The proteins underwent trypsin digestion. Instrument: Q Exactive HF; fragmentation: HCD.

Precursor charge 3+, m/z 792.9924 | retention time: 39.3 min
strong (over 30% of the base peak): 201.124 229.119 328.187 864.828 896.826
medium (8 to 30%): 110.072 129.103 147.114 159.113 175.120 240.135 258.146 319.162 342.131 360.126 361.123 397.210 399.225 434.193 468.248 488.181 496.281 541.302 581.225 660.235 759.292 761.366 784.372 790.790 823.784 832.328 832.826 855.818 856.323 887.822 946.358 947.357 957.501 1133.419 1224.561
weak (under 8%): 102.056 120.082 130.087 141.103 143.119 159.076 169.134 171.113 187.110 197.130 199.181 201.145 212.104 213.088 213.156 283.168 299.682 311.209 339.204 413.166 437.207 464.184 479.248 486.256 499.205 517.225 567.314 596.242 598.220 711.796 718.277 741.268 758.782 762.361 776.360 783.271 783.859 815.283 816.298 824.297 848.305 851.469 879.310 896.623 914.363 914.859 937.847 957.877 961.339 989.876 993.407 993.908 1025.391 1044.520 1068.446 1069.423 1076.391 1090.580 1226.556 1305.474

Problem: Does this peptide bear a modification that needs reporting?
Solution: Yes; oxidation on M9 and oxidation on M18.

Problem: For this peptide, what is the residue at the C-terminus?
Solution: K = lysine.

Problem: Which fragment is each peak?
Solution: 102.056 [imm E], 110.072 [imm H], 129.103 [y1-18], 130.087 [y1-17], 143.119 [internal VA-28], 147.114 [y1], 159.076 [internal AS], 159.113 [internal SV-28], 169.134 [internal VP-28], 171.113 [internal VA], 187.110 [internal SV], 197.130 [internal VP], 201.124 [a2], 213.088 [internal PD], 229.119 [b2], 240.135 [internal VAS-18], 258.146 [internal VAS], 319.162 [y3], 328.187 [b3], 360.126 [internal PDM[Oxidation]], 399.225 [b4], 434.193 [y4], 468.248 [b5-18], 486.256 [b5], 488.181 [internal PDM[Oxidation]Q], 517.225 [y5-64], 567.314 [b6-18], 581.225 [y5], 660.235 [internal PDM[Oxidation]QGD], 718.277 [y6], 758.782 [y14-64(2+)], 790.790 [y14(2+)], 816.298 [y15-64(2+)], 832.328 [y7], 848.305 [y15(2+)], 864.828 [y16-64(2+)], 887.822 [y16-18(2+)], 896.826 [y16(2+)], 914.363 [y17-64(2+)], 914.859 [y17-64(2+) M+1], 937.847 [y17-17(2+)], 946.358 [y17(2+)], 947.357 [y8], 957.877 [y18-64(2+)], 989.876 [y18(2+)], 1025.391 [y19(2+)], 1069.423 [y10-64], 1076.391 [y9], 1133.419 [y10], 1305.474 [y12]

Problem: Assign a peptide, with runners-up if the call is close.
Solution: DLVASVPDM[Oxidation]QGDGEDNHM[Oxidation]DGDK
Reliability: high, 99%

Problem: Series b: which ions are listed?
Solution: b2, b3, b4 and b5.